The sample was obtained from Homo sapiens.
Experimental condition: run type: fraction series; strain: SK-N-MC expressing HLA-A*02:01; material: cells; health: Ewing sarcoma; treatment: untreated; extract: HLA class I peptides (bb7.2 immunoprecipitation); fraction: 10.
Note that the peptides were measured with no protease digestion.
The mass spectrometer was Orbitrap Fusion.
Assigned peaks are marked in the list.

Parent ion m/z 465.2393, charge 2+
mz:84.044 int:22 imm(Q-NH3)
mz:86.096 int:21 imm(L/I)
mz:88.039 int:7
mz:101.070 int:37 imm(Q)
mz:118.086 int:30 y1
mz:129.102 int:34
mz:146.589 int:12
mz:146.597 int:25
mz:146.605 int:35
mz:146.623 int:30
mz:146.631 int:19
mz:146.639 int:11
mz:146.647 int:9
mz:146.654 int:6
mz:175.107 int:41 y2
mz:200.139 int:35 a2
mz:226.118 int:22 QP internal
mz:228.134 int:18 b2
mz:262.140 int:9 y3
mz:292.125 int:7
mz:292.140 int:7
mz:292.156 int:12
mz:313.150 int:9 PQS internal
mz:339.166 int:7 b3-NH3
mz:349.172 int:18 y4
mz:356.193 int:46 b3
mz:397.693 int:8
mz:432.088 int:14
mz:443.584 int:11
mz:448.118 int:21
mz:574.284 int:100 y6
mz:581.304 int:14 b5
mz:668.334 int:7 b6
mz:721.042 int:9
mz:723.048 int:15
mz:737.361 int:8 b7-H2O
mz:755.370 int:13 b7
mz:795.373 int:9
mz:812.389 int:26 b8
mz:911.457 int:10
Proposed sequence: NLQPQSSGV
Assignment confidence: secure, 99%
Could also be: -
Mods: none
Molecular formula: C38H64N12O15
Mass error: +2.8 ppm
Explained intensity: 61%
Bond coverage: 6 of 8
From protein: CUE domain-containing protein 2 (CUEDC2, Q9H467)
Location: 95-103
Protein's organism: Homo sapiens
Observed mass: 928.464 Da